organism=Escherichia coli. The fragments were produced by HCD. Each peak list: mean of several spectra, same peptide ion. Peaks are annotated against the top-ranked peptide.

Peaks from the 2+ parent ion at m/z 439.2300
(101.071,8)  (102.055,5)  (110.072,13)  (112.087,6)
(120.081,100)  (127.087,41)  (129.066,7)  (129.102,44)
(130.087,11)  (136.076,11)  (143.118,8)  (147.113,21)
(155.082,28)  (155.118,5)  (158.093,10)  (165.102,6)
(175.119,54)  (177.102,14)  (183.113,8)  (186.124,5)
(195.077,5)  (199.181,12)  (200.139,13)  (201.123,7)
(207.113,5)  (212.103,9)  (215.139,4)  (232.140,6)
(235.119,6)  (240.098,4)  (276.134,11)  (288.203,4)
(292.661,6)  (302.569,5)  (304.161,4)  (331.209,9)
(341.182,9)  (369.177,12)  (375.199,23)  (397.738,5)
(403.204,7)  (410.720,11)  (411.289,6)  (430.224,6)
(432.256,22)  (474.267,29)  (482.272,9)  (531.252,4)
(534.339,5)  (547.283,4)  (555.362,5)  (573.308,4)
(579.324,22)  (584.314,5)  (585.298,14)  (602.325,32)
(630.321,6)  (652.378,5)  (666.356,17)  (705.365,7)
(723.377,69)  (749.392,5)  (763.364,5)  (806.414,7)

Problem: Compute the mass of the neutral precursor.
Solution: The expression (m/z − 1.00728) × 2 evaluates to 876.445 Da.

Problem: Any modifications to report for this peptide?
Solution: None.

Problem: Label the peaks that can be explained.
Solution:
- a2, 101.07
- imm. E, 102.06
- imm. R-NH3, 112.09
- imm. F, 120.08
- b2, 129.07
- y1-NH3, 158.09
- y1, 175.12
- b3, 276.13
- y5-H2O^2, 292.66
- y2, 304.16
- y3, 375.20
- precursor-H2O^2, 430.22
- y4, 474.27
- y5-H2O, 584.31
- y5-NH3, 585.30
- y5, 602.33
- y6, 749.39
- y7, 806.41

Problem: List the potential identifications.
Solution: AGFQVAER
Match confidence: very high
Close rivals: none